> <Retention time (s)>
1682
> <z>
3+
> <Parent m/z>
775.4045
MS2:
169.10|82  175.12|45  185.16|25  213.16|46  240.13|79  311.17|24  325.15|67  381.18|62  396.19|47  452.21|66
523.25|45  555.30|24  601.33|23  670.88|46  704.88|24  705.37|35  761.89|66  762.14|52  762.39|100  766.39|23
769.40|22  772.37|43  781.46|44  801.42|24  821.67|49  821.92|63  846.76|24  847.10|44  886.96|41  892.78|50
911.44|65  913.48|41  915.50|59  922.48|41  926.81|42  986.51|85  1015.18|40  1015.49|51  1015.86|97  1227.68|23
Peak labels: -
Suggested sequence: none found
Measured neutral mass: 2323.192 Da

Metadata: Species of origin: Caulobacter vibrioides NA1000. The sample: strain: NA1000; material: cells; genotype: wild type; time: exponential phase; medium: PYE; extract: SCX fraction, IMAC phosphopeptide enrichment. Digestion enzyme: trypsin. Which instrument and fragmentation? Q Exactive and HCD.